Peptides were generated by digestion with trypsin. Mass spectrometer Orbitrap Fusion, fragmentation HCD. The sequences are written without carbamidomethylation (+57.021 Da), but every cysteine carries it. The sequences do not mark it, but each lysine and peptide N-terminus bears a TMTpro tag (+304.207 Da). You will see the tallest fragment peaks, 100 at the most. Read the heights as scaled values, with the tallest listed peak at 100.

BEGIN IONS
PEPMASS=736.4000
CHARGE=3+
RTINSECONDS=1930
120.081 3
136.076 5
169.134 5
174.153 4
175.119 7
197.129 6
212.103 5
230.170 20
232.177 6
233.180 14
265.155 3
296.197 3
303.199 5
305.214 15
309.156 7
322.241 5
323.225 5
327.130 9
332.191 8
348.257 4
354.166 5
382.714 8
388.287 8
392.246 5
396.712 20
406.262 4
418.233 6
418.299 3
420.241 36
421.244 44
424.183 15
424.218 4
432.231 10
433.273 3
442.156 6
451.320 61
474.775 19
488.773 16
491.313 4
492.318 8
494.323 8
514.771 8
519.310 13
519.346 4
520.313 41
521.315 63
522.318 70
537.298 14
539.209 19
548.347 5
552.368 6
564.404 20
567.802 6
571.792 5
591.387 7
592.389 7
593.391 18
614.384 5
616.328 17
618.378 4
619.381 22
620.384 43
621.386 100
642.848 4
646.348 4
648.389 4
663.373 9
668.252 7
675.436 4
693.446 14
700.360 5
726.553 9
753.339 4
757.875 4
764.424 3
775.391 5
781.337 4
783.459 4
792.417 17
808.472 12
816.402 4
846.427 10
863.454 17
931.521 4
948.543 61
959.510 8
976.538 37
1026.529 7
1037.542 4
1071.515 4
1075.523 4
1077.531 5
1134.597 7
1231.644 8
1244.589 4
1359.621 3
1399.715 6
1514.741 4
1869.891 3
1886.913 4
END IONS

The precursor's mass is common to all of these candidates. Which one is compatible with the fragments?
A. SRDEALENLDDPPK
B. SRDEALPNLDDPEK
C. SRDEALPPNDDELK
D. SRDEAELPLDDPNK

C: SRDEALPPNDDELK. Matched b and y ions by option: 13 for A, 16 for B, 25 for C and 9 for D.

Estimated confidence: near certain
Labelled peaks: y1 451.32; y2 564.40; y3 693.45; y4 808.47; y6 1037.54; y7 1134.60; y7^2+ 567.80; y8 1231.64; y8^2+ 616.33; b1 392.25; b2 548.35; b3 663.37; b3^2+ 332.19; b4 792.42; b4^2+ 396.71; b5 863.45; b5^2+ 432.23; b6 976.54; b6^2+ 488.77; b7^2+ 537.30; b9^2+ 642.85; b10 1399.72; b10^2+ 700.36; b11 1514.74; b11^2+ 757.88; y3-H2O 675.44; b3-NH3 646.35; b4-NH3 775.39; b5-NH3 846.43; b6-NH3 959.51; a4 764.42; a6 948.54; internal PPN 309.16; internal PND 327.13; internal PPND 424.18; internal PNDD 442.16; internal PPNDD 539.21; internal PPNDDE 668.25; whole tag 305.21